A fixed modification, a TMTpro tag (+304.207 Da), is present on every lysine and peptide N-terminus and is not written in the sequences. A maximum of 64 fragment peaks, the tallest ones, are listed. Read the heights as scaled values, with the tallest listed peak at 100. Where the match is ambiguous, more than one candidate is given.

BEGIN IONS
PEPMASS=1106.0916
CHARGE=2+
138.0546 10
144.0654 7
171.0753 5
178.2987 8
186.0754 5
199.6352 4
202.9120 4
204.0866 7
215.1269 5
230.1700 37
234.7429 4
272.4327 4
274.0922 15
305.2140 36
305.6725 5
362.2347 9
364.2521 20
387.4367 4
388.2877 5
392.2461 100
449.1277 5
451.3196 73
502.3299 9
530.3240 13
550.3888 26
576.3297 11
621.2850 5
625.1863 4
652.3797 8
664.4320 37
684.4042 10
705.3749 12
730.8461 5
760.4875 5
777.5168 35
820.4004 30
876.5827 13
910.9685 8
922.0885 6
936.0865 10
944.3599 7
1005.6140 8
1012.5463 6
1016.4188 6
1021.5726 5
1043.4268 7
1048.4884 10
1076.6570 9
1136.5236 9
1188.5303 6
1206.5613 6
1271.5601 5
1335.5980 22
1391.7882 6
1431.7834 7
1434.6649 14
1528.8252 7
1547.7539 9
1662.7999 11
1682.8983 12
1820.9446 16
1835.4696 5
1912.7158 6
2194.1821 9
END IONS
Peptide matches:
1. SPSEN[Deamidated]GGNSAEVLNVK: confident
Modifications: deamidation on N5 | Elemental formula: C81[13C]14H157N21[15N]4O34 | Theoretical neutral mass: 2210.1676 Da | Protein: Myosin light chain kinase, smooth muscle (Mylk, Q6PDN3) | Protein's organism: Mus musculus | Stretches of unproven order: P2-S3, G6-N8
Fragment annotation: y1 451.3196, y2 550.3888, y3 664.4320, y4 777.5168, y5 876.5827, y7 1076.6570, y11 1391.7882, b1 392.2461, b3 576.3297, b4 705.3749, b5 820.4004, b8 1048.4884, b10 1206.5613, b11 1335.5980, b12 1434.6649, b13 1547.7539, y4-NH3 760.4875, a1 364.2521, cleaved tag 305.2140

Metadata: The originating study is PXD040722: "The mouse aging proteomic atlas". Species sampled: Mus musculus. Experimental condition: strain: C57BL/6J; genotype: wild type; mixed in run: ages 6, 15, 24 and 30 months. The digest was prepared with trypsin. Instrument for these spectra: Orbitrap Fusion Lumos.